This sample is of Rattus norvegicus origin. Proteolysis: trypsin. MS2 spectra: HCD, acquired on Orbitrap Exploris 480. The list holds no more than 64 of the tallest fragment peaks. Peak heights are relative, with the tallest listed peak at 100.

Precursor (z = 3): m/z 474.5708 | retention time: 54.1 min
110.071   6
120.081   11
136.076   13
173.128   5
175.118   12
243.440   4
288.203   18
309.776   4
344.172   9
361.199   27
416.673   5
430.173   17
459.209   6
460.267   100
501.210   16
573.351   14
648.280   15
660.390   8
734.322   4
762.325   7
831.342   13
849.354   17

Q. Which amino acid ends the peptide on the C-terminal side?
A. Arginine (R).

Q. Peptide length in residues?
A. 11 amino acid residues.

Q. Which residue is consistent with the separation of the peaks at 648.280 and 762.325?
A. Gap of 114.045 observed, consistent with residue mass 114.043 for asparagine (N).

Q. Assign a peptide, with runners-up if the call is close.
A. YEHAFNSIVWR (99%)

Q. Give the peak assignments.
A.
- y1, 175.118
- y2, 361.199
- y3, 460.267
- y4, 573.351
- y5, 660.390
- b3, 430.173
- b4, 501.210
- b5, 648.280
- b6, 762.325
- b7, 849.354
- y2-17, 344.172
- b7-18, 831.342
- a6, 734.322
- imm. H, 110.071
- imm. F, 120.081
- imm. Y, 136.076

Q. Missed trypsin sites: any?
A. Count: 0.

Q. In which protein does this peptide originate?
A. Stonin-2 (Ston2, D4AB66), residues 781 to 791.

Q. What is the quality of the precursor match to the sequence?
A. By calculation the m/z is 474.5702, which means an error of +1.3 ppm.